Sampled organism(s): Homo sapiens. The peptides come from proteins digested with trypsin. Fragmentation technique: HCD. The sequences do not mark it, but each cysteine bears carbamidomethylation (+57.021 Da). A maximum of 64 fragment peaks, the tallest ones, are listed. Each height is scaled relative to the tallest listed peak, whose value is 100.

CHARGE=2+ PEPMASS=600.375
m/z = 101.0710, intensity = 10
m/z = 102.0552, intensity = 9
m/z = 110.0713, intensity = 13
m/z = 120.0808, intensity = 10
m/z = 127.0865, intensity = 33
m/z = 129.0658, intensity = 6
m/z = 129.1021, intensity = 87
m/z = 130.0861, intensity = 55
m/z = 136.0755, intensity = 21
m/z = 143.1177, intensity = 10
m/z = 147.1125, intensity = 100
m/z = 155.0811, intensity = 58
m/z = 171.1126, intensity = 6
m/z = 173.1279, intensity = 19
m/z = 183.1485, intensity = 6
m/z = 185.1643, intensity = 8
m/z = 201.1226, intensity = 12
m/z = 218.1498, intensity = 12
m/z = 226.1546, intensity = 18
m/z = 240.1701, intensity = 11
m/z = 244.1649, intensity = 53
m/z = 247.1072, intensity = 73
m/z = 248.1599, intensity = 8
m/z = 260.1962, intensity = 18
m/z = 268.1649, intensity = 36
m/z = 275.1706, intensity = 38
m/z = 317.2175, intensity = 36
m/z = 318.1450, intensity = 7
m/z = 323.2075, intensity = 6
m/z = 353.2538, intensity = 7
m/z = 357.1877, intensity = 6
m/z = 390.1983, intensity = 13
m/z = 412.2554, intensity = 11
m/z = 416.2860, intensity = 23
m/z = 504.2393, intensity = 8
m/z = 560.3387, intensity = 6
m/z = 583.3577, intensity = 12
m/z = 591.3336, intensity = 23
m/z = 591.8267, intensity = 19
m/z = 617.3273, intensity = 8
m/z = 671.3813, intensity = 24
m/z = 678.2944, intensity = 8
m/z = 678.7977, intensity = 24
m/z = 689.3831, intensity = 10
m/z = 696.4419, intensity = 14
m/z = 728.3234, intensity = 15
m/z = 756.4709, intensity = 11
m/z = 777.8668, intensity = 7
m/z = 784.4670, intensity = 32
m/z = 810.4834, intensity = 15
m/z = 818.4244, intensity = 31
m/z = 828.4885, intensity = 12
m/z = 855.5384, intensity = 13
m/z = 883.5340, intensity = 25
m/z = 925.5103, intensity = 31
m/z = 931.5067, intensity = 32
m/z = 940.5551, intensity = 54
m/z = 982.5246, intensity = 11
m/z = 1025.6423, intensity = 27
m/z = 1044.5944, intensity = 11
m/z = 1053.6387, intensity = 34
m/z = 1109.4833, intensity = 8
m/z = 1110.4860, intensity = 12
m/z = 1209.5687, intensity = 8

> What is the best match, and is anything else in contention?
SINRSLIVGLK
How sure: confident, 99%

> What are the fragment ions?
147.1125 y1
260.1962 y2
317.2175 y3
416.2860 y4
201.1226 b2
671.3813 b6
784.4670 b7
883.5340 b8
940.5551 b9
1053.6387 b10
129.1021 y1-H2O
130.0861 y1-NH3
173.1279 a2
756.4709 a7
855.5384 a8
1025.6423 a10